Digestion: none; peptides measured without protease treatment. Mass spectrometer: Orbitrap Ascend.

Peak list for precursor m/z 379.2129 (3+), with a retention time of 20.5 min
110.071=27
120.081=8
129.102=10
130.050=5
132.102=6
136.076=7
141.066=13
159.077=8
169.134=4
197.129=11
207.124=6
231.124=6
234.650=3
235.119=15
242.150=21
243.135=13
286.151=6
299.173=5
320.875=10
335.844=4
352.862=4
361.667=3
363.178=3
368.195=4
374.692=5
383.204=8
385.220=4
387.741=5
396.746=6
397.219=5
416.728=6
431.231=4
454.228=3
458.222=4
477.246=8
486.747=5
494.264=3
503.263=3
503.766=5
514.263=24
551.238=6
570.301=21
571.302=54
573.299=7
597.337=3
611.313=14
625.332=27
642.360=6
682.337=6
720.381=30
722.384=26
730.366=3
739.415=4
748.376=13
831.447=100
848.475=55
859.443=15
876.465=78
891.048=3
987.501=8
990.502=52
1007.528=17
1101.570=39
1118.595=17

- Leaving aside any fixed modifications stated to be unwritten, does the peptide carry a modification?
  None to report.

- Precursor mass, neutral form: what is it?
  1134.617 Da. Working: subtract the proton mass 1.00728 from the m/z, then multiply by 3.

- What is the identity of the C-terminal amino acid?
  That is leucine or isoleucine (L/I).

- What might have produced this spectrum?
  {"KERVEPHQL": "firm, 99%"}

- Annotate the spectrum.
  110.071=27 imm H
120.081=8 unknown
129.102=10 unknown
130.050=5 unknown
132.102=6 y1
136.076=7 unknown
141.066=13 unknown
159.077=8 unknown
169.134=4 unknown
197.129=11 unknown
207.124=6 unknown
231.124=6 unknown
234.650=3 unknown
235.119=15 unknown
242.150=21 y2-H2O
243.135=13 y2-NH3
286.151=6 unknown
299.173=5 unknown
320.875=10 unknown
335.844=4 unknown
352.862=4 unknown
361.667=3 unknown
363.178=3 int. PHQ
368.195=4 unknown
374.692=5 unknown
383.204=8 unknown
385.220=4 int. ERV
387.741=5 unknown
396.746=6 unknown
397.219=5 y3
416.728=6 unknown
431.231=4 y7-NH3^2
454.228=3 unknown
458.222=4 unknown
477.246=8 y4-NH3
486.747=5 unknown
494.264=3 y4
503.263=3 unknown
503.766=5 unknown
514.263=24 int. ERVE
551.238=6 unknown
570.301=21 unknown
571.302=54 unknown
573.299=7 unknown
597.337=3 unknown
611.313=14 unknown
625.332=27 b5-NH3
642.360=6 b5
682.337=6 unknown
720.381=30 unknown
722.384=26 y6
730.366=3 unknown
739.415=4 b6
748.376=13 unknown
831.447=100 unknown
848.475=55 a7
859.443=15 b7-NH3
876.465=78 b7
891.048=3 unknown
987.501=8 b8-NH3
990.502=52 y8-NH3
1007.528=17 y8
1101.570=39 unknown
1118.595=17 unknown

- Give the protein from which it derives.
  Alpha-tubulin N-acetyltransferase 1 (ATAT1, Q5SQI0), residues 146 to 154.

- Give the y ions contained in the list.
  y1, y3, y4, y6 and y8.

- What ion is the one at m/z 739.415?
  It is b6 at m/z 739.415: the first 6 residues (KERVEP), charge 1+.

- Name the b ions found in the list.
  b5, b6 and b7.